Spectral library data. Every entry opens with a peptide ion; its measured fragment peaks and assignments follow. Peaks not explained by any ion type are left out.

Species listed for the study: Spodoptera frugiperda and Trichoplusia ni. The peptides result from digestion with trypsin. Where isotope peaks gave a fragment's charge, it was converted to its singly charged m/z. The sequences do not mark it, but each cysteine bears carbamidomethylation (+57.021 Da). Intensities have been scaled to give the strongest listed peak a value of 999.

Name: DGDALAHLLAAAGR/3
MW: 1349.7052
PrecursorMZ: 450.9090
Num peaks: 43
145.061 222 a2
157.134 51 int AL-CO
158.093 34 y1-NH3
159.077 32 int DA-CO
173.056 304 b2
175.119 61 y1
181.109 54 int AH-CO
185.129 53 int AL
187.072 45 int DA
209.104 213 int AH
215.114 42 y2-NH3
223.156 73 int HL-CO
232.141 51 y2
244.093 38 int GDA
251.151 117 int HL
270.072 61 b3-H2O
286.151 52 y3-NH3
288.083 325 b3
300.156 50 int DAL
303.177 189 y3
322.188 302 int LAH
341.110 27 b4-H2O
357.188 33 y4-NH3
359.120 59 b4
374.215 319 y4
393.225 86 int ALAH
428.225 24 y5-NH3
435.272 102 int LAHL
445.252 758 y5
558.336 999 y6
662.290 46 b7-H2O
671.421 979 y7
680.301 79 b7
775.375 44 b8-H2O
791.448 25 y8-NH3
793.383 93 b8
808.480 869 y8
879.517 537 y9
906.474 25 b9
992.601 170 y10
1063.639 299 y11
1178.666 178 y12
1235.689 78 y13
How sure: very strong, 99%

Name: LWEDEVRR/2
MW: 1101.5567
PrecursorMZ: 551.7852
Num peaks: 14
159.092 11 immonium W
175.119 38 y1
272.176 32 a2
300.171 31 b2
559.332 56 y4
657.335 15 y5-NH3
674.360 33 y5
785.394 11 y6-H2O
786.376 61 y6-NH3
803.399 46 y6
928.456 28 b7
972.456 26 y7-NH3
989.479 66 y7
1102.566 999 p
How sure: very strong, 99%